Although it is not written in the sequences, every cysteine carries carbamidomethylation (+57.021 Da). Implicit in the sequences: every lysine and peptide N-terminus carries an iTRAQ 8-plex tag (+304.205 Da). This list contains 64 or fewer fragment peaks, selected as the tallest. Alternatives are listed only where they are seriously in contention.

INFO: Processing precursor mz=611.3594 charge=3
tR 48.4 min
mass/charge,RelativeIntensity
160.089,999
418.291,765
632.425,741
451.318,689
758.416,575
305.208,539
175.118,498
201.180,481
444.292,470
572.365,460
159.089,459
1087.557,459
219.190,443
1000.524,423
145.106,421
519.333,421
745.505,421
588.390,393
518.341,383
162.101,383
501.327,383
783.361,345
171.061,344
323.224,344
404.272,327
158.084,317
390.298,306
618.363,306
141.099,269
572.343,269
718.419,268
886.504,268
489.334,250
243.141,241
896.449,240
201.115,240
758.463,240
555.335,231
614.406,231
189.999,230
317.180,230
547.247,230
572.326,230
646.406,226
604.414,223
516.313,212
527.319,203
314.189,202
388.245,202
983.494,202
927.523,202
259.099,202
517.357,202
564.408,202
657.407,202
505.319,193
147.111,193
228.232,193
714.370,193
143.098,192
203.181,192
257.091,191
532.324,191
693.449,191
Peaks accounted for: 175.118 (y1); 444.292 (y4); 572.343 (y5); 758.416 (y6); 886.504 (y7); 1000.524 (y8); 1087.557 (y9); 418.291 (b1); 519.333 (b2); 632.425 (b3); 745.505 (b4); 555.335 (y5-NH3); 983.494 (y8-NH3); 501.327 (b2-H2O); 614.406 (b3-H2O); 390.298 (a1); 159.089 (Imm-W); 305.208 (whole tag)
Likeliest peptide: LTLLSNQWQGVIR
How sure: 99%
Elemental formula: C76[13C]7H138N23[15N]O22 | Calculated mass: 1831.0623 Da | Precursor mass error: -3.2 ppm | Intensity explained: 37% | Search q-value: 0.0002 | Neutral mass: 1831.056 Da | Order not fixed by the main ion series: G10-I12

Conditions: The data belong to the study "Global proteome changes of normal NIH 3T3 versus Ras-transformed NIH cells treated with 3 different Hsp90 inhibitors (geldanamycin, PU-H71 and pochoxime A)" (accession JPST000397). The sample was taken from Mus musculus. Conditions of this sample: material: cultured fibroblast cells; time: 24 h treatment; medium: DMEM with 10% fetal bovine serum; mixed in run: normal NIH-3T3 and Ras-transformed NIH-3T3 cells treated with vehicle (DMSO), geldanamycin, PU-H71 or pochoxime A. Enzyme: trypsin. The instrument in this experiment was TripleTOF 5600.